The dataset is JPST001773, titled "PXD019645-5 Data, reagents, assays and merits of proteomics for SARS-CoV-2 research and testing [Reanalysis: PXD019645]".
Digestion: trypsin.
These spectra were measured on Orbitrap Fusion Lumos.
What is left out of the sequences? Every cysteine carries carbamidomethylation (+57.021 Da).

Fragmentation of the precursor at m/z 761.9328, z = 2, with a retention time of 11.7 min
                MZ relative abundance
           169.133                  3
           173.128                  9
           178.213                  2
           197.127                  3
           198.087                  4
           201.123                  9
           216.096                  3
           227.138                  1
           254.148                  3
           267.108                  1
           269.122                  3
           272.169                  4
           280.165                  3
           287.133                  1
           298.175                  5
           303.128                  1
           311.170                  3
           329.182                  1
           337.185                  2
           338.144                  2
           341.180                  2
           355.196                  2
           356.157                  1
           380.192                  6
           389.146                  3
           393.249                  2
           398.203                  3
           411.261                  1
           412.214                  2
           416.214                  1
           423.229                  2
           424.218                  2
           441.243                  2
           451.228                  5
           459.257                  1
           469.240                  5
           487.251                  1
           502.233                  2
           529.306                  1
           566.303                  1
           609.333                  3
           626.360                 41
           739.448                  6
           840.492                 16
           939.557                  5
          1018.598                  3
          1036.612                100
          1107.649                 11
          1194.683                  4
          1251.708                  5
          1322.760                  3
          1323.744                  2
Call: SLAGSAPVTIPGSLPR
Chance of being right: 99%
Next best: none in contention
Formula: C67H115N19O21; Intensity explained: 85%; Backbone bonds with an ion: 10 of 15; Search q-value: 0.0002; Observed mass: 1521.851 Da
Interpreted peaks: 1036.612 -> y10, 626.360 -> y6, 840.492 -> y8, 1107.649 -> y11, 173.128 -> a2, 201.123 -> b2, 739.448 -> y7, 939.557 -> y9, 1251.708 -> b14, 298.175 -> internal-PVT, 469.240 -> b6-H2O, 1194.683 -> y12, 272.169 -> y2, 198.087 -> internal-AGS-H2O, 254.148 -> b3-H2O, 398.203 -> b5-H2O, 169.133 -> internal-PV-CO, 280.165 -> internal-PVT-H2O, 311.170 -> b4-H2O, 1018.598 -> y10-H2O, 197.127 -> internal-PV, 216.096 -> internal-AGS, 609.333 -> y6-NH3, 355.196 -> internal-SAPV, 329.182 -> b4, 411.261 -> internal-PVTI, 416.214 -> b5, 459.257 -> a6, 529.306 -> y5, 487.251 -> b6, 287.133 -> internal-AGSA